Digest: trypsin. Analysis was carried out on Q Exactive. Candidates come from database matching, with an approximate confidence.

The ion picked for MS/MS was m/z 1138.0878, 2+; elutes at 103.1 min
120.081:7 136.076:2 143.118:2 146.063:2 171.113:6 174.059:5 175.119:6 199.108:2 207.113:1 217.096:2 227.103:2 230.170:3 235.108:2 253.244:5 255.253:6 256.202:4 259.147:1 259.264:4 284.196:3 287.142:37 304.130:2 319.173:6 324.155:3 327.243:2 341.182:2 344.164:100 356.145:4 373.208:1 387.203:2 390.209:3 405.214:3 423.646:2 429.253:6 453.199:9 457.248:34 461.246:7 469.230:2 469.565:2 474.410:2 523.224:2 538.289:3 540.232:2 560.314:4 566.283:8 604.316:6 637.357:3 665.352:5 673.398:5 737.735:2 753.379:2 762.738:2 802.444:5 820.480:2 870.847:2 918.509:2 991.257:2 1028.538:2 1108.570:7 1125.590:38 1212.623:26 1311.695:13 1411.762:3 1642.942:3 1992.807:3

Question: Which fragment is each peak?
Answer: 175.119 = y1; 319.173 = y3; 390.209 = y4; 461.246 = y5; 560.314 = y6; 673.398 = y7; 802.444 = y8; 1028.538 = y10; 1125.590 = y11; 1212.623 = y12; 1311.695 = y13; 174.059 = b1; 287.142 = b2; 344.164 = b3; 457.248 = b4; 604.316 = b5; 1108.570 = y11-NH3; 146.063 = a1; 259.147 = a2; 429.253 = a4; 143.118 = internal LG-CO; 171.113 = internal LG; 199.108 = internal PE-CO; 207.113 = internal FS-CO; 217.096 = internal FS-H2O; 227.103 = internal PE; 235.108 = internal FS; 284.196 = internal LGI; 324.155 = internal PPE; 356.145 = internal PEE; 373.208 = internal SSVV; 405.214 = internal GIFS; 453.199 = internal PPEE; 469.230 = internal PEEL; 566.283 = internal PPEEL; 665.352 = internal PPEELV; 120.081 = immonium F

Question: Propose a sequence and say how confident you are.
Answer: (ac)-MLGIFSSSVVSPPEELVAAGSR (prob. 99%)

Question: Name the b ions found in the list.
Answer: b1, b2, b3, b4 and b5.

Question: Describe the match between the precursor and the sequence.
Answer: Error in ppm: +2.0 (calculated m/z 1138.0856).